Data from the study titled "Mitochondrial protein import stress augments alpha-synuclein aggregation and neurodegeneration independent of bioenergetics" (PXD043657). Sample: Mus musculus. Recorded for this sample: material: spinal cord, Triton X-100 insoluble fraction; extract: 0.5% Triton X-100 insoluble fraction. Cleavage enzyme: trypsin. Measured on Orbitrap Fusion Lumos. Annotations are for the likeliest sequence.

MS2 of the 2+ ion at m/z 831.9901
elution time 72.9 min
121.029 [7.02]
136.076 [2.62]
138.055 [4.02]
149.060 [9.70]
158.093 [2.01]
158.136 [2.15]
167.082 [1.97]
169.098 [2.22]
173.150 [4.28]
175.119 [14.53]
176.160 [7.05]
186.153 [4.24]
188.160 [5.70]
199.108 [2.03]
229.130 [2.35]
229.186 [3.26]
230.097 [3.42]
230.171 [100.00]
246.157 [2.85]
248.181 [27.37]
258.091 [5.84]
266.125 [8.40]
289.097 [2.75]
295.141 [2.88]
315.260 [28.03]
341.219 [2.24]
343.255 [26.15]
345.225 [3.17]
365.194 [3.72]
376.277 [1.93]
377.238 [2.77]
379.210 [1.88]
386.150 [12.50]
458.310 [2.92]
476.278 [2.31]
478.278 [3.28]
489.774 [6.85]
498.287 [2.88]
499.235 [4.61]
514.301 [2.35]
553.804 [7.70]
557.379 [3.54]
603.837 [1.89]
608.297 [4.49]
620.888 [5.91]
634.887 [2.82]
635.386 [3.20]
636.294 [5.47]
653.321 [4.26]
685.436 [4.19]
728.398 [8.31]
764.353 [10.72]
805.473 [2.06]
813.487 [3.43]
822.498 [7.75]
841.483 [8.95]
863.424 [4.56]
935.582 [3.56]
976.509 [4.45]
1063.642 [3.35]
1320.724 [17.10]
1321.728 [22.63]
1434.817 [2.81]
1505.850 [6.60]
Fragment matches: 158.093 -> y1-NH3, 175.119 -> y1, 229.130 -> y2-NH3, 230.171 -> tag ion, 246.157 -> y2, 315.260 -> a1, 341.219 -> int QVI, 343.255 -> b1, 345.225 -> y3, 365.194 -> int HQV, 379.210 -> int QLH, 386.150 -> int PC(cam)Q, 458.310 -> y4, 478.278 -> int LHQV, 489.774 -> b6(2+), 499.235 -> int PC(cam)QL, 553.804 -> b7(2+), 557.379 -> y5, 636.294 -> int PC(cam)QLH, 685.436 -> y6, 728.398 -> b4, 764.353 -> int PC(cam)QLHQ, 805.473 -> y7-NH3, 813.487 -> a5, 822.498 -> y7, 841.483 -> b5, 935.582 -> y8, 1063.642 -> y9, 1320.724 -> y11, 1321.728 -> y11+i
Candidate sequences: {"(tmt)-LPC(cam)QLHQVIVAR": "99%"}
PTMs: a TMT 6/10/11-plex tag on the N-terminus and carbamidomethylation on C3
Chemical formula: C71[13C]4H128N21[15N]O18S
Theoretical neutral mass: 1661.9602 Da
Intensity explained: 67%
Species: Mus musculus